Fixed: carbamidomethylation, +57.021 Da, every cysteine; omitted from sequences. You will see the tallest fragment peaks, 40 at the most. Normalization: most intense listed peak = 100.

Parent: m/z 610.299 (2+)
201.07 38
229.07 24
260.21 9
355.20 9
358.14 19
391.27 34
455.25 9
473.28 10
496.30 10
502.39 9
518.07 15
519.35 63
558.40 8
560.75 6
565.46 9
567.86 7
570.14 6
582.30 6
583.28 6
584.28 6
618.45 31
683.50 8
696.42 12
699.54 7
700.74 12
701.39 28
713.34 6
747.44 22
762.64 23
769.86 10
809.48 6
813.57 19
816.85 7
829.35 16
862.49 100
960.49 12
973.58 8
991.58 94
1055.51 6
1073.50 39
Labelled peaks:
ion	m/z
y2+ +LK	260.21
y3+ +M	391.27
y4+ +Q	519.35
y5+ +V	618.45
y6+ +E	747.44
y7+ +D	862.49
y8+ +E	991.58
y8++	496.30
b2+ +DL	229.07
b3+ +E	358.14
b4+ +D	473.28
b6+ +EV	701.39
b7+ +Q	829.35
b8+ +M	960.49
b9+ +L	1073.50
y4-NH3+	502.39
y8-H2O+	973.58
b4-H2O+	455.25
b5-H2O+	584.28
b9-H2O+	1055.51
a2+	201.07
Best hit: DLEDEVQMLK
Match confidence: high, 99%
Could also be: -
Elemental formula: C51H86N12O20S | Monoisotopic mass: 1218.5802 Da | Matched intensity: 76% | Cleavages seen: 8 of 9 | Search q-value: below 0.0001 | Protein's organism: Mus musculus | Neutral mass: 1218.583 Da | Order taken from the database: D1-L2

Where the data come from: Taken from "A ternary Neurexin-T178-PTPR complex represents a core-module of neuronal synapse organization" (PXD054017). The study covers Mus musculus and Rattus norvegicus. Experimental condition: material: brain membrane fraction; treatment: affinity purification with anti-NRX1A; method: Orbitrap Elite, CID top10. For digestion, trypsin was used. Fragment m/z values are accurate only to about 0.5.